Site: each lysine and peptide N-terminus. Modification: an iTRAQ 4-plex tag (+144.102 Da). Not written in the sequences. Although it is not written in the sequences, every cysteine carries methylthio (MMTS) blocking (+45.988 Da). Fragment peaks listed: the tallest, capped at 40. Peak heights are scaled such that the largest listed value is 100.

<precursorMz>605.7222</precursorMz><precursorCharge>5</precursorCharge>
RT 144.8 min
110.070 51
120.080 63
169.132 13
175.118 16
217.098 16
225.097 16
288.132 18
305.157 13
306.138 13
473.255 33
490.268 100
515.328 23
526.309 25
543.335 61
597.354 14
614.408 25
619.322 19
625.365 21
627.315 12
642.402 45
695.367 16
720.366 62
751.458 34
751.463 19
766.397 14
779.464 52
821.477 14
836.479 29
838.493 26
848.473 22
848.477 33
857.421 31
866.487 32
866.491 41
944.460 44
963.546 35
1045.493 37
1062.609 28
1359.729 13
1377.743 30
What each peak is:
immonium H: 110.070
immonium F: 120.080
y1: 175.118
int(HS): 225.097
y2-17: 305.157
y4-17: 473.255
y4: 490.268
b3-17: 526.309
b3: 543.335
a4: 614.408
y5: 619.322
b4-17: 625.365
b4: 642.402
y6: 720.366
a5: 751.463
b5: 779.464
a6: 838.493
b6-18: 848.477
y7: 857.421
b6: 866.491
y8: 944.460
b7: 963.546
y9: 1045.493
b8: 1062.609
b11-18: 1359.729
b11: 1377.743
Peptide matches: {"RIEVHSPVLSDAIFSALTSHTEPAFR": 0.99}
PTMs: only the fixed ones
Elemental formula: C133[13C]3H214N37[15N]O40
Theoretical neutral mass: 3023.5951 Da
Mass error: -6.7 ppm
Intensity explained: 78%
Bonds covered: 14 of 25
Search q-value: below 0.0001
Protein: Glutamate synthase large subunit (DN052_03995, A0A2W1KSB4)

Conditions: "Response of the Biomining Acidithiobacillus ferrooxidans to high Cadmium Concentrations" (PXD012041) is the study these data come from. The sample analysed here came from Acidithiobacillus ferrooxidans ATCC 53993. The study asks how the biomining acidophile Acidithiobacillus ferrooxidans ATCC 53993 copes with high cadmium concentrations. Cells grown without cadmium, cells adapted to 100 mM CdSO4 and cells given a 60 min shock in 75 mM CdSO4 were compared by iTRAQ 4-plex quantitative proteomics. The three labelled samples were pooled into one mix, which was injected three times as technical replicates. Proteolytic enzyme: trypsin. Spectra were acquired on TripleTOF 5600.